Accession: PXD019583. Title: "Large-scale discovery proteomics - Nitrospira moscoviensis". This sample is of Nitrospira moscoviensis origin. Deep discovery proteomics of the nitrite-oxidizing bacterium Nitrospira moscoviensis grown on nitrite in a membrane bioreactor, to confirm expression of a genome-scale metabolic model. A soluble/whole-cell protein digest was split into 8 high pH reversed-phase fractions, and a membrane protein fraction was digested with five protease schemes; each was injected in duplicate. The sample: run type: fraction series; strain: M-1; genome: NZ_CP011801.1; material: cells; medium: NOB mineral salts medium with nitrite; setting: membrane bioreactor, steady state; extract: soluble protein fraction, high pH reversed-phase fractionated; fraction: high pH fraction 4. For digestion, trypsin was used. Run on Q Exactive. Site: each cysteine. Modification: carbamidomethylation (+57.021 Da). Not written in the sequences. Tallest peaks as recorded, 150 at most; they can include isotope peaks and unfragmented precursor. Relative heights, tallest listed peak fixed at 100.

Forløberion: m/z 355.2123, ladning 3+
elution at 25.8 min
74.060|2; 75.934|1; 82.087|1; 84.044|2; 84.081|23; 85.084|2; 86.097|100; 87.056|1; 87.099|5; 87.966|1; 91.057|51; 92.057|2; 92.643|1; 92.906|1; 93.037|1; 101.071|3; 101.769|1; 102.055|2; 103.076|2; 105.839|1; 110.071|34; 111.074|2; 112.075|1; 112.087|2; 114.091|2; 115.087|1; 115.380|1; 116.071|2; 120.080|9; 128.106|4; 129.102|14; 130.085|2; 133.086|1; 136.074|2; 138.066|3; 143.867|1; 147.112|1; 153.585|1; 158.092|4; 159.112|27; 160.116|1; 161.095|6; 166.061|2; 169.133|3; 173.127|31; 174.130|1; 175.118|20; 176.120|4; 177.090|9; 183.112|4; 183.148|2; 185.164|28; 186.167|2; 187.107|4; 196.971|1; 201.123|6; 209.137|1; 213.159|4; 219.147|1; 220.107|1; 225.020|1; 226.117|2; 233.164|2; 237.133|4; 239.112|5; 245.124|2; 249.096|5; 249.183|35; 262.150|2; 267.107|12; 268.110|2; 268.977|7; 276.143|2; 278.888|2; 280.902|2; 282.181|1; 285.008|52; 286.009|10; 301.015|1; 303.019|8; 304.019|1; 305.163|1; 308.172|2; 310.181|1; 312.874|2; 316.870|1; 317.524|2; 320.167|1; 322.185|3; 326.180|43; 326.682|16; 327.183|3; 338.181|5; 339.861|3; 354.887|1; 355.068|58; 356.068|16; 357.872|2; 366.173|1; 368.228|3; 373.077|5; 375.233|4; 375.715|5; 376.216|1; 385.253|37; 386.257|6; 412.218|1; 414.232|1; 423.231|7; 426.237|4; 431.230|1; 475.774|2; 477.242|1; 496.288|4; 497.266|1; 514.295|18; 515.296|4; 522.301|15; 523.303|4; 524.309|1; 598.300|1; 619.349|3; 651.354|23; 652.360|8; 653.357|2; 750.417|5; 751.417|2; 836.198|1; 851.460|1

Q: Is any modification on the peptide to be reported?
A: No modifications to list.

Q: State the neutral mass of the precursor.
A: Applying (m/z − 1.00728) × 3 yields 1062.615 Da.

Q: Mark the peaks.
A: 74.060 (imm(T)), 84.044 (imm(E-H2O)), 86.097 (imm(L/I)), 87.099 (imm(L/I) isotope), 102.055 (imm(E)), 110.071 (imm(H)), 111.074 (imm(H) isotope), 112.087 (imm(R-NH3)), 158.092 (y1-NH3+), 173.127 (VT-CO internal), 174.130 (VT-CO internal isotope), 175.118 (y1+), 176.120 (y1+ isotope), 183.112 (VT-H2O internal), 185.164 (a2+), 186.167 (a2+ isotope), 201.123 (VT internal), 209.137 (VH-CO internal), 213.159 (b2+), 237.133 (VH internal), 239.112 (HE-CO internal), 249.096 (HE-H2O internal), 267.107 (HE internal), 268.110 (HE internal isotope), 320.167 (TVH-H2O internal), 326.180 (y5++), 326.682 (y5++ isotope), 327.183 (y5++ 2nd isotope), 338.181 (TVH internal), 366.173 (VHE internal), 368.228 (y3-NH3+), 375.715 (y6++), 376.216 (y6++ isotope), 385.253 (y3+), 386.257 (y3+ isotope), 426.237 (y7++), 475.774 (y8++), 477.242 (HEPI internal), 496.288 (y4-H2O+), 497.266 (y4-NH3+), 514.295 (y4+), 515.296 (y4+ isotope), 651.354 (y5+), 652.360 (y5+ isotope), 653.357 (y5+ 2nd isotope), 750.417 (y6+), 751.417 (y6+ isotope), 851.460 (y7+)

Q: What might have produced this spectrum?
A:
* LVTVHEPIR | 0.99

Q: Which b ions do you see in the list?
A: b2.